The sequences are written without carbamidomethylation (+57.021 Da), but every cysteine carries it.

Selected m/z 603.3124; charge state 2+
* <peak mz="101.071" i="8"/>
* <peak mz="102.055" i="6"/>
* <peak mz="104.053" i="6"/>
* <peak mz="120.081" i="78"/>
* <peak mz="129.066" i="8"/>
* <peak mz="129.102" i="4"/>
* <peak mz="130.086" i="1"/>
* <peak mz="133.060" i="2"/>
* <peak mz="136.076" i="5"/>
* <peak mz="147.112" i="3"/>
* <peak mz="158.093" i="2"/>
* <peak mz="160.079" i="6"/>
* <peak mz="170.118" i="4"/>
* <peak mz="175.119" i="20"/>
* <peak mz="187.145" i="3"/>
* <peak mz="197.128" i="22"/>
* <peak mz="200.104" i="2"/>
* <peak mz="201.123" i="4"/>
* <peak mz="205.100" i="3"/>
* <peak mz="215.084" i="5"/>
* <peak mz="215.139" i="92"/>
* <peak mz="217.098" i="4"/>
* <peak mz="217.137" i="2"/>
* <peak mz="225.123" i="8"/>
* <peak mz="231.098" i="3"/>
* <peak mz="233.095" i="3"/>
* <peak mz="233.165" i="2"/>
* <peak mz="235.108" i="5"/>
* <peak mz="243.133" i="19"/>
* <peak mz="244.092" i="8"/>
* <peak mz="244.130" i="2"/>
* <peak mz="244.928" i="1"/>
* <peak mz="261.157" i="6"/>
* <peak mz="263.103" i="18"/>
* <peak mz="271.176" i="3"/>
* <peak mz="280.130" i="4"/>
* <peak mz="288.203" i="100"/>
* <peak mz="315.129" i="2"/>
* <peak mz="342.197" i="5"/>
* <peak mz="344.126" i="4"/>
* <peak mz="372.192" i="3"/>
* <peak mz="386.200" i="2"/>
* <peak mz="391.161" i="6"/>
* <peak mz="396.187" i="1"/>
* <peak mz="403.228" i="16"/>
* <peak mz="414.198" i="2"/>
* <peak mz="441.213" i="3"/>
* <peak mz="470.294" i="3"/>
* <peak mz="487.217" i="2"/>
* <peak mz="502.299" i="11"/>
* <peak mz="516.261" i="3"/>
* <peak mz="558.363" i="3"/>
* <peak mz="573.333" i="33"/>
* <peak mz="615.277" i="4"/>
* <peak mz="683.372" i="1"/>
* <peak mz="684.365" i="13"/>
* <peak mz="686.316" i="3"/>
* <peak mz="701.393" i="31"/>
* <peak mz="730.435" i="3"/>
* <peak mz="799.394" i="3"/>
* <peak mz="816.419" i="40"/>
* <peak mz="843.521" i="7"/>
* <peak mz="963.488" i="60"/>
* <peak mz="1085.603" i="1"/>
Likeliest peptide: EIFDQAVDIR
Reliability: 99%
Other candidates: none
Mods: none; Protein's organism: Danio rerio; Precursor neutral mass: 1204.610 Da; Residues the ladder does not order: E1-I2
Explained peaks:
mz,ion
101.071,immonium Q
102.055,a1
120.081,immonium F
158.093,y1-NH3
175.119,y1
200.104,internal-QA
215.139,a2
225.123,b2-H2O
235.108,internal-FD-CO
243.133,b2
244.092,internal-DQ
263.103,internal-FD
271.176,y2-NH3
288.203,y2
315.129,internal-DQA
342.197,y6-H2O++
372.192,b3-H2O
386.200,y3-NH3
391.161,internal-FDQ
403.228,y3
414.198,internal-DQAV
487.217,b4-H2O
502.299,y4
573.333,y5
615.277,b5-H2O
684.365,y6-NH3
686.316,b6-H2O
701.393,y6
799.394,y7-NH3
816.419,y7
963.488,y8

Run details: Species sampled: Danio rerio. Experimental condition: material: larval heads. Digest: trypsin. For these measurements the instrument was Q Exactive. The peak lists were processed by MaxQuant, which moves fragments of known charge to their 1+ m/z.